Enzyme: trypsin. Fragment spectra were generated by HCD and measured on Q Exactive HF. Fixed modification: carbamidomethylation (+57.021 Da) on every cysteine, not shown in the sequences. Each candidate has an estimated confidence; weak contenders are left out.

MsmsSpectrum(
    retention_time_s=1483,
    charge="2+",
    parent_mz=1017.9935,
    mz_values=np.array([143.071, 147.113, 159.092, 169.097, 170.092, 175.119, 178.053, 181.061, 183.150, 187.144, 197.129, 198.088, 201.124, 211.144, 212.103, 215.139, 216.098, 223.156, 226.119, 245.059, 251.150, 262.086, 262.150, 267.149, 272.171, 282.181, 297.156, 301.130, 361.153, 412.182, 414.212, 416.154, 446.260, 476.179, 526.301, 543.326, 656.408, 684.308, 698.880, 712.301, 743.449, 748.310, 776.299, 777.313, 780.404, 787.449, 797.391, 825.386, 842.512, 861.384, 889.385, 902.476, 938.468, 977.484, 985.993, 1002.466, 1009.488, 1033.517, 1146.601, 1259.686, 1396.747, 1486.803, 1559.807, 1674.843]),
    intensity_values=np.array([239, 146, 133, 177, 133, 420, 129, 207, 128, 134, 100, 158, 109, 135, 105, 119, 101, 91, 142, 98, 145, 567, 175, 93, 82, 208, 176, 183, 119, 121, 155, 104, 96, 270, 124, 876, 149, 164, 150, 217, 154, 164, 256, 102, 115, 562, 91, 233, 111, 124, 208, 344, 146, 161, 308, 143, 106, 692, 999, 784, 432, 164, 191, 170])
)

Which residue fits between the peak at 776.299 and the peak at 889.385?
The spacing of 113.086 matches leucine or isoleucine (L/I), whose residue mass is 113.084.

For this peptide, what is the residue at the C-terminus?
The residue is arginine (R).

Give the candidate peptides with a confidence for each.
NM[Oxidation]VDYHLIMDMIPAISR
Reliability: high
Other possibilities: n/a

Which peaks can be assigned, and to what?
{"int. PA": 169.097, "y(1)": 175.119, "int. IP-CO": 183.150, "b(2)-CH4SO": 198.088, "int. IS": 201.124, "int. IP": 211.144, "int. HL-CO": 223.156, "b(2)-NH3": 245.059, "int. HL": 251.150, "b(2)": 262.086, "y(2)": 262.150, "int. IPA": 282.181, "b(3)-CH4SO": 297.156, "int. YH": 301.130, "b(3)": 361.153, "b(4)-CH4SO": 412.182, "int. YHL": 414.212, "int. DYH": 416.154, "b(4)": 476.179, "y(5)-NH3": 526.301, "y(5)": 543.326, "y(6)": 656.408, "y(12)++": 698.880, "b(6)-CH4SO": 712.301, "a(6)": 748.310, "b(6)": 776.299, "y(13)++": 780.404, "y(7)": 787.449, "b(7)-CH4SO": 825.386, "b(7)": 889.385, "y(8)": 902.476, "b(8)-CH4SO": 938.468, "precursor-CH4SO++": 985.993, "b(8)": 1002.466, "precursor-NH3++": 1009.488, "y(9)": 1033.517, "y(10)": 1146.601, "y(11)": 1259.686, "y(12)": 1396.747, "y(13)": 1559.807, "y(14)": 1674.843}

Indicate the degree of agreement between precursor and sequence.
Theoretical m/z = 1017.9941, thus error = -0.6 ppm.